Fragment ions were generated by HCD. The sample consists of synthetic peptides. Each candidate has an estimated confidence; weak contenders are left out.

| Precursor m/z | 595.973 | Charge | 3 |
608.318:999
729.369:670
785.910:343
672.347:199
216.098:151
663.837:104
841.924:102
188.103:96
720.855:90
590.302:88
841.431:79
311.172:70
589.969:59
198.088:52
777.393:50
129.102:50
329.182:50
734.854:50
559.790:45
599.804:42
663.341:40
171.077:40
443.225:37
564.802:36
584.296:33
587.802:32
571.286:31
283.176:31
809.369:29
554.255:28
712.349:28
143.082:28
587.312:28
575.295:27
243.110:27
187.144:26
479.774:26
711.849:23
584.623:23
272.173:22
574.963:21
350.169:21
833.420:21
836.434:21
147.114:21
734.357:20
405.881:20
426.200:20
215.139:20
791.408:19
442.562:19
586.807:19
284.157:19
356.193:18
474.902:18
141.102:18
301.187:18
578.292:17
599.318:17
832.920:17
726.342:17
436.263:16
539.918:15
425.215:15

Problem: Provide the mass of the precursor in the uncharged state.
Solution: Multiplying (m/z − 1.00728) by 3 gives a neutral mass of 1784.897 Da.

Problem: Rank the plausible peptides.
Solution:
  NTLNQPC(+57.02)SGSVSLRPR: confident

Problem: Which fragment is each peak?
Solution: internal-TL-CO = 187.14; a2 = 188.10; b2-H2O = 198.09; internal-TL = 215.14; b2 = 216.10; internal-NQ = 243.11; y2 = 272.17; a3 = 301.19; b3-H2O = 311.17; b3 = 329.18; internal-LNQ = 356.19; b4-H2O = 425.22; b4-NH3 = 426.20; y8 2+ = 436.26; b4 = 443.23; y9 2+ = 479.77; b5-NH3 = 554.26; y10 2+ = 559.79; b5 = 571.29; prec-H2O 3+ = 589.97; prec-NH3 3+ = 590.30; y11-H2O 2+ = 599.32; y11-NH3 2+ = 599.80; y11 2+ = 608.32; y12-H2O 2+ = 663.34; y12-NH3 2+ = 663.84; y12 2+ = 672.35; y13-NH3 2+ = 720.86; y13 2+ = 729.37; y14-NH3 2+ = 777.39; y14 2+ = 785.91; y15 2+ = 836.43